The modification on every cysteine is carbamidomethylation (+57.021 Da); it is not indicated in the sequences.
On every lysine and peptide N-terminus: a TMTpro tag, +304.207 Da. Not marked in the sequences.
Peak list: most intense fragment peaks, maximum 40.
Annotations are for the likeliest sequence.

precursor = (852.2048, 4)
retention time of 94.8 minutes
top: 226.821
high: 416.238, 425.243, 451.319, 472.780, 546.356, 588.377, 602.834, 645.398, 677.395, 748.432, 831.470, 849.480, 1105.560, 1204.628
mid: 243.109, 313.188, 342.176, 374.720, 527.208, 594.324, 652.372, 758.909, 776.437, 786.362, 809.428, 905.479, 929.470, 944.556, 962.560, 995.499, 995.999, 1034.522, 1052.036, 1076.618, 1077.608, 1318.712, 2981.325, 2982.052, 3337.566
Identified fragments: internal-NQ at 243.109, internal-AQL at 313.188, internal-NQV at 342.176, y1 at 451.319, b3 at 546.356, y2 at 588.377, y3 at 645.398, b4 at 677.395, b5 at 748.432, y11(2+) at 758.909, y4 at 776.437, y12(2+) at 809.428, b6-H2O at 831.470, b6 at 849.480, y5 at 905.479, y14-NH3(2+) at 929.470, b7-H2O at 944.556, b7 at 962.560, y15(2+) at 995.499, y15(2+) isotope at 995.999, y6 at 1034.522, y16(2+) at 1052.036, y7 at 1105.560, y8 at 1204.628
Leading candidate: LGAMATINQVIDQETAQLVAEEMGHK, probability 0.99
Molecular formula: C134[13C]14H247N35[15N]4O47S2
Calculated mass: 3404.7929 Da
Backbone bonds with an ion: 17 of 25
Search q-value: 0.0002
Order taken from the database: L1-A3, N8-V10, D12-E14, A16-L18

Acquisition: Protease: trypsin. The measurements were made on Orbitrap Fusion Lumos.